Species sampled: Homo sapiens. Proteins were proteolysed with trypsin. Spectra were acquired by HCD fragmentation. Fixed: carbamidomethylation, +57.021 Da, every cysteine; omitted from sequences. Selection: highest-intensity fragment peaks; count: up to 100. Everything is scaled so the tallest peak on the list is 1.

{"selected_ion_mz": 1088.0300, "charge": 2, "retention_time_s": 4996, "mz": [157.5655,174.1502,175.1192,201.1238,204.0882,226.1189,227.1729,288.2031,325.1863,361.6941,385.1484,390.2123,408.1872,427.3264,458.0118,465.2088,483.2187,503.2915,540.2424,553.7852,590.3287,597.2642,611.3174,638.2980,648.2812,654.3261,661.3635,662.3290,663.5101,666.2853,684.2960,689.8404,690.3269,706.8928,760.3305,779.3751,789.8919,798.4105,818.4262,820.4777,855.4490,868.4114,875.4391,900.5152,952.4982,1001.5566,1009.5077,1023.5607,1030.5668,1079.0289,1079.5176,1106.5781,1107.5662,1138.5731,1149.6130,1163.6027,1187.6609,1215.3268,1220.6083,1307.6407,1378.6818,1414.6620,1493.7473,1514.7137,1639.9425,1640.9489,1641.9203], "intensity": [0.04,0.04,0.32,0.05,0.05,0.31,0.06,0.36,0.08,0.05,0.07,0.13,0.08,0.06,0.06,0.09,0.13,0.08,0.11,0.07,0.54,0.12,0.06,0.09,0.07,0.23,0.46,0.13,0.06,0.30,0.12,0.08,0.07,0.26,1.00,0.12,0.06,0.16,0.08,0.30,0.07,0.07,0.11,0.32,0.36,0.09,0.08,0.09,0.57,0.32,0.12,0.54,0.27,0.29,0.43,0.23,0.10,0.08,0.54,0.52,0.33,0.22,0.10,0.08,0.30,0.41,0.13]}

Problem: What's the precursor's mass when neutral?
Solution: (m/z − 1.00728) × 2 = 2174.045 Da.

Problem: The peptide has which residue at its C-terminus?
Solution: Arginine (R)

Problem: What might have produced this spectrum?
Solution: (-17.03)-QGLSGGGGSLASGGPGPGHASLSQR, 99%

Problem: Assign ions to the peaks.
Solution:
175.1192,y1
201.1238,int LS
390.2123,y3
408.1872,b5-H2O
465.2088,b6-H2O
483.2187,b6
503.2915,y4
540.2424,b7
590.3287,y5
597.2642,b8
654.3261,y14^2+
661.3635,y6
666.2853,b9-H2O
684.2960,b9
689.8404,y15^2+
779.3751,b10-H2O
789.8919,y17^2+
798.4105,y7
818.4262,y18^2+
855.4490,y8
868.4114,b11
875.4391,y20^2+
952.4982,y9
1009.5077,y10
1079.0289,parent-H2O^2+
1079.5176,parent-NH3^2+
1106.5781,y11
1163.6027,y12
1220.6083,y13
1307.6407,y14
1378.6818,y15
1514.7137,b19

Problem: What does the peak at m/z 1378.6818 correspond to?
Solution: For m/z 1378.6818, the assignment is y15: the last 15 residues (ASGGPGPGHASLSQR), charge 1+.

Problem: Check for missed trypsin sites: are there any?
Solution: No missed sites.

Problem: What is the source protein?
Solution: Transient receptor potential cation channel subfamily M member 4 (TRPM4, Q8TD43), residues 831 to 855.

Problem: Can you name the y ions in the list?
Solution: y1, y3, y4, y5, y6, y7, y8, y9, y10, y11, y12, y13, y14, y15, y17, y18 and y20.